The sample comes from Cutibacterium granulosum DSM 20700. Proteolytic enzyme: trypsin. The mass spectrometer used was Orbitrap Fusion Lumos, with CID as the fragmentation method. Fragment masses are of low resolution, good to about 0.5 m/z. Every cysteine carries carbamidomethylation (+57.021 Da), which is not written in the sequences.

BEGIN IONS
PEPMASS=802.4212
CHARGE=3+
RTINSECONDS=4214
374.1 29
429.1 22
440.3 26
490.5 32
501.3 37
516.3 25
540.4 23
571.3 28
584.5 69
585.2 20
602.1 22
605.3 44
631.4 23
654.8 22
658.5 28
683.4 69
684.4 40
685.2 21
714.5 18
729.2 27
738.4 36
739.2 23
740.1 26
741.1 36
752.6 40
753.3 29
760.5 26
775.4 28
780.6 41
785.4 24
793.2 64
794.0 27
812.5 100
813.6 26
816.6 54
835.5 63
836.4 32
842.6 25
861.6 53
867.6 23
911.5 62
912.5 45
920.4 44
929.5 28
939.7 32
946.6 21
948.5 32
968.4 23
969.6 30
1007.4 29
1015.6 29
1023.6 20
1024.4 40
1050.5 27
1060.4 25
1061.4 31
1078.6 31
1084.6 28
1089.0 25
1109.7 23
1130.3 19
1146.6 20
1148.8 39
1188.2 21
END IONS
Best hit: LWETYRDEDATLVEVNPLIK selected as M+1
Confidence: 90%
Formula: C109H170N26O35
Precursor neutral mass: 2404.242 Da (M+1 peak)
Stretches of unproven order: L1-E3, T4-T11, P17-K20
Explained peaks: y7 812.5 | y6 683.4 | y5 584.5 | y8 911.5 | b14++ 861.6 | y8 isotope 912.5 | y9 1024.4 | y6 isotope 684.4 | y7 isotope 813.6 | b16++ 968.4 | b10-H2O++ 631.4 | b3 429.1